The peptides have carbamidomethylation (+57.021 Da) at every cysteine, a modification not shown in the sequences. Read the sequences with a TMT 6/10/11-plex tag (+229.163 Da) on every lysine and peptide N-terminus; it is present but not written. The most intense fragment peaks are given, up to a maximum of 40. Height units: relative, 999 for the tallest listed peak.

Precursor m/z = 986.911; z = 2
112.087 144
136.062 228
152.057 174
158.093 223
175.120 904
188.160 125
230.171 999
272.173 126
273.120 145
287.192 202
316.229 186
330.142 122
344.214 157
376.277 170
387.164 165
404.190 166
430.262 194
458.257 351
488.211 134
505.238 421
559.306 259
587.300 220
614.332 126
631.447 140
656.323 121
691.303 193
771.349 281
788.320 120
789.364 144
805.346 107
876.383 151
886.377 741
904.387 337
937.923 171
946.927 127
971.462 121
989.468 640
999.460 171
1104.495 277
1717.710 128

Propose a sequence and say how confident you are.
GGNES[Phospho]DDLANGETGGDR
Probability: 99%

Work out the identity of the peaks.
112.087: imm R-NH3; 158.093: y1-NH3; 175.120: y1; 230.171: intact tag; 273.120: y2-NH3; 287.192: b1; 330.142: y3-NH3; 344.214: b2; 387.164: y4-NH3; 404.190: y4; 430.262: a3; 458.257: b3; 488.211: y5-NH3; 505.238: y5; 559.306: a4; 587.300: b4; 656.323: b5-H3PO4; 691.303: y7; 771.349: b6-H3PO4; 788.320: y8-NH3; 805.346: y8; 876.383: y9; 886.377: b7-H3PO4; 937.923: parent-H3PO4 2+; 971.462: y10-H2O; 989.468: y10; 999.460: b8-H3PO4; 1104.495: y11

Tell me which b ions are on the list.
b1, b2, b3 and b4.

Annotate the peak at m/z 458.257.
The signal at m/z 458.257 corresponds to b3, namely the first 3 residues (GGN), charge 1+.

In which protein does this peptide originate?
Transport and Golgi organization protein 1 homolog (Mia3, Q8BI84), residues 1454 to 1470.